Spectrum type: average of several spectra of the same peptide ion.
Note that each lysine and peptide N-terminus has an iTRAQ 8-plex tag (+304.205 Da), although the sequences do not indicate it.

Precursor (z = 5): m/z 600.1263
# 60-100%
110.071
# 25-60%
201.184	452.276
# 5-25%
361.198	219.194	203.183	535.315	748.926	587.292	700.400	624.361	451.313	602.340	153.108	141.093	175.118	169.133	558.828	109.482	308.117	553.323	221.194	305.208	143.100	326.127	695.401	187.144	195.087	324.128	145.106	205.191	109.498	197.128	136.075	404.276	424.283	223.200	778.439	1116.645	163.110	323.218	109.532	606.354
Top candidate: FTAATLEHGMHPPVSPKPEWR (near certain)
Chemical formula: C123[13C]14H210N36[15N]2O35S
From protein: Phosphoenolpyruvate carboxylase 2 (PPC2, Q5GM68)
Protein positions: 687-707
Stretches of unproven order: T5-H11, P13-V14, P16-K17, P18-E19
Ion assignments: 110.07: Imm-H, 169.13: int. PV-CO, 175.12: y1, 195.09: int. HG, 197.13: int. PV, 305.21: whole tag, 324.13: int. EHG, 326.13: int. HGM, 361.20: y2, 424.28: a1, 452.28: b1, 535.32: b2-H2O, 553.32: b2, 558.83: y6 2+, 587.29: y4, 602.34: y7 2+, 606.35: b3-H2O, 624.36: b3, 695.40: b4, 700.40: y9 2+, 748.93: y10 2+, 778.44: b5-H2O, 1116.65: y6

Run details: Taxon: Arabidopsis thaliana. Precursor fragmentation: HCD.